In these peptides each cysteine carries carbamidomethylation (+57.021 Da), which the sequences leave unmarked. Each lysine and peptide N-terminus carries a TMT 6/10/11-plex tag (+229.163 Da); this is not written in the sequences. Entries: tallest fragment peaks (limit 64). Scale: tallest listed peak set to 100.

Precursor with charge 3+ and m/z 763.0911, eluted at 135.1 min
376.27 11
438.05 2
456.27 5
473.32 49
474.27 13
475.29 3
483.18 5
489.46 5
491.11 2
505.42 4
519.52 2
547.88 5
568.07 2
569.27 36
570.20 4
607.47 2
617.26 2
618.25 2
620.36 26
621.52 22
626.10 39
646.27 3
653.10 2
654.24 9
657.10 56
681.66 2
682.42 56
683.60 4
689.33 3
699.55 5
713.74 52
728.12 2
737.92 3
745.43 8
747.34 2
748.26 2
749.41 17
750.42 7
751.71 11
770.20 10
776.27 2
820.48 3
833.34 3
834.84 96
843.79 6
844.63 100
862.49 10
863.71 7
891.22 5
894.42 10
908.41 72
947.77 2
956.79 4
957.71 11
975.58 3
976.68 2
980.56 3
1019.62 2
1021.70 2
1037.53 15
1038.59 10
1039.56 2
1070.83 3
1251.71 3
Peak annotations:
* 834.84 = b(12)^2
* 908.41 = b(13)^2
* 657.10 = b(9)^2
* 713.74 = b(10)^2
* 473.32 = y(2)
* 569.27 = b(3)
* 620.36 = y(3)
* 749.41 = y(4)
* 474.27 = y(2)+i
* 376.27 = y(1)
* 770.20 = b(11)^2
* 862.49 = y(5)
* 750.42 = y(4)+i
* 547.88 = b(7)^2
* 456.27 = y(2)-NH3
* 570.20 = b(3)+i
* 975.58 = y(6)
* 976.68 = y(6)+i
Putative peptide: LPEHCVEFAILEFPK
Est. probability: 0.99
Runners-up: none
PTMs: only the fixed ones
Source protein: NEDD8-activating enzyme E1 catalytic subunit (PAPYR_10570, A0ABQ8U9H5)
Position in protein: 217-231
Neutral mass: 2286.251 Da
Order not fixed by the main ion series: L1-E3, H4-E7, F8-A9

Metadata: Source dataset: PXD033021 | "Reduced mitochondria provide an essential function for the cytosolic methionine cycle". The biological source of the sample is Paratrimastix pyriformis. Recorded for this sample: material: cells; tmt channels: differential centrifugation subcellular fractions (LOPIT). The proteins underwent trypsin digestion. Acquisition details: instrument Orbitrap Fusion, fragmentation CID. Fragment m/z values are accurate only to about 0.5.